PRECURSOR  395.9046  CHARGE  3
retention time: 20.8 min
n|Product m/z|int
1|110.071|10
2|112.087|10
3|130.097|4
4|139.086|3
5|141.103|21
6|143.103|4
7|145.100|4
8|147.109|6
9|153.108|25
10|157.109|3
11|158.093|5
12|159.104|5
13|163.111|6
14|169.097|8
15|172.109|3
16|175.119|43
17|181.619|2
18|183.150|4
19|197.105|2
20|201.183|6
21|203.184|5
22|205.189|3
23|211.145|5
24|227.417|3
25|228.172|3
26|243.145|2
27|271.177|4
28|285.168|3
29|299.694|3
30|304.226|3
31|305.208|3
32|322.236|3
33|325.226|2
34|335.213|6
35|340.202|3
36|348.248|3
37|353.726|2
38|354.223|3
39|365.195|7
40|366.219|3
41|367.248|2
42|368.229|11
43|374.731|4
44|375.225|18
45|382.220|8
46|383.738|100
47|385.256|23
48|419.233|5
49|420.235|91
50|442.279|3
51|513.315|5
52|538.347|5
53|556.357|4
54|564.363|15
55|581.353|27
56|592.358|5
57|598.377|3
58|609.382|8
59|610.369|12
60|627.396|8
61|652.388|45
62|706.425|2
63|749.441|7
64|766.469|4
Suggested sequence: (+304.21)-DPAGRPLR [99%]
Mods: an iTRAQ 8-plex tag on the N-terminus
Molecular formula: C44[13C]7H88N17[15N]O14
Monoisotopic mass: 1184.6933 Da
Error: -1.1 ppm
Intensity explained: 69%
Cleavages seen: 5 of 7
Neutral mass: 1184.692 Da
What each peak is: 112.09 R-NH3 immonium | 141.10 internal-PA-CO | 157.11 y1-H2O | 158.09 y1-NH3 | 169.10 internal-PA | 175.12 y1 | 183.15 internal-PL-CO | 211.15 internal-PL | 285.17 internal-AGR | 299.69 y5^2+ | 335.21 y6^2+ | 367.25 y3-H2O | 368.23 y3-NH3 | 375.23 y7-NH3^2+ | 382.22 internal-PAGR | 383.74 y7^2+ | 385.26 y3 | 420.24 b1 | 581.35 y5-NH3 | 592.36 internal-PAGRPL | 598.38 y5 | 652.39 y6-NH3 | 749.44 y7-NH3 | 766.47 y7

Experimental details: Derived from Capra hircus. Recorded for this sample: strain: Anhui white goat; material: ovary; itraq mix: prepubertal and pubertal ovaries. Digestion protease: trypsin. Spectra were acquired on Q Exactive HF.